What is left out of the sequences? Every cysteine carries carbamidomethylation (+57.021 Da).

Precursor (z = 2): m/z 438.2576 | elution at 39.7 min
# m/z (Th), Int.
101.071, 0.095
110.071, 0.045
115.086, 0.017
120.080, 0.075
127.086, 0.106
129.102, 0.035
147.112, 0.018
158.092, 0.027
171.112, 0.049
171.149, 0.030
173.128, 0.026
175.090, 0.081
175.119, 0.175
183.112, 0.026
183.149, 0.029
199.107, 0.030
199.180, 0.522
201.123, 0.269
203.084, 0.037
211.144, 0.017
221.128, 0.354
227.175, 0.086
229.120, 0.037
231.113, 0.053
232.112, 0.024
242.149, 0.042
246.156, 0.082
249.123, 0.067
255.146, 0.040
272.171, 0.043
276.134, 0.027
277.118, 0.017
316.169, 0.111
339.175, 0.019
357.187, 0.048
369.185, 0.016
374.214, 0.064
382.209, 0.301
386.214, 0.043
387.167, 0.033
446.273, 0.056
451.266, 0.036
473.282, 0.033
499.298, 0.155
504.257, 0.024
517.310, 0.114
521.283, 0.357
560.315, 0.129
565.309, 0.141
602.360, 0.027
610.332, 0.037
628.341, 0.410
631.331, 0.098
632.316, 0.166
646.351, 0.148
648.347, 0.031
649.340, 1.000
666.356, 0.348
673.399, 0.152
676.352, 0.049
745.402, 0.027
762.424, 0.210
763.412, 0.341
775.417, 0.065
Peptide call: IIQFQAR, 0.99
Mods: none
Molecular formula: C40H66N12O10
Error: -2.1 ppm
Intensity explained: 40%
Cleavages seen: 6 of 6
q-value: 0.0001
Organism: Homo sapiens
Stretches of unproven order: none
Fragment matches: imm Q 101.071; imm F 120.080; y(1)-NH3 158.092; y(1) 175.119; a(2) 199.180; b(2) 227.175; y(2) 246.156; y(3)-NH3 357.187; y(3) 374.214; y(4)-NH3 504.257; y(4) 521.283; y(5)-NH3 632.316; y(5) 649.340; y(6)-NH3 745.402; y(6) 762.424
Another precursor seems to contribute: AMLSANIR (2+), giving b(2) 203.084; b(3) 316.169; y(4) 473.282; y(5) 560.315; y(6) 673.399

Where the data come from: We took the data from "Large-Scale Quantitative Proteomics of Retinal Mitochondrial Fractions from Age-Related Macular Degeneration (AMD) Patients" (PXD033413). The biological source of the sample is Homo sapiens. Proteins were digested with trypsin. MS used: Orbitrap Fusion Lumos.